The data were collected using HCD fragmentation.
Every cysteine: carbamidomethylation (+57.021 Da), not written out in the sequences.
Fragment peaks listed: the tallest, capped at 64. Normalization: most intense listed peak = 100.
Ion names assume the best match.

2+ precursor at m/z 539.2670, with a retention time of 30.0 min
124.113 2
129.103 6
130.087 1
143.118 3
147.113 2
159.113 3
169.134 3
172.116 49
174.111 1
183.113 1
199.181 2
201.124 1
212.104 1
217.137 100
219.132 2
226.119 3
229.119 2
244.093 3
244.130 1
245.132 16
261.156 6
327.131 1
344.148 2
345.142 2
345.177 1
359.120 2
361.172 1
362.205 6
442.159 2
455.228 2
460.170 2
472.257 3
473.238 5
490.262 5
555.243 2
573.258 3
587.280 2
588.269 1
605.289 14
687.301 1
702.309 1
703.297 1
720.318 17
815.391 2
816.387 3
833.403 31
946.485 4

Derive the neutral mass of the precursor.
The m/z less the proton mass (1.00728), all multiplied by 2, is 1076.519 Da.

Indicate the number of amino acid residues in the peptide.
9 residues.

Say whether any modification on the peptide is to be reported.
No, none.

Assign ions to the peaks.
147.113 y1+ +K, 261.156 y2+ +N, 362.205 y3+ +T, 490.262 y4+ +Q, 605.289 y5+ +D, 720.318 y6+ +D, 833.403 y7+ +L, 946.485 y8+ +I, 245.132 b2+ +MI, 588.269 b5+ +LDD, 129.103 y1-H2O+, 130.087 y1-NH3+, 244.130 y2-NH3+, 345.177 y3-NH3+, 472.257 y4-H2O+, 587.280 y5-H2O+, 702.309 y6-H2O+, 703.297 y6-NH3+, 815.391 y7-H2O+, 217.137 a2+, 201.124 internal LD-CO, 229.119 internal LD, 244.093 internal DQ, 327.131 internal DQT-H2O, 344.148 internal LDD, 345.142 internal DQT, 359.120 internal DDQ, 460.170 internal DDQT

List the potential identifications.
MILDDQTNK
Match confidence: confident

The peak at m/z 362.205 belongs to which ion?
Identity of m/z 362.205: y3+ - the last 3 residues (TNK), charge 1+.

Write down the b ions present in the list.
b2 and b5.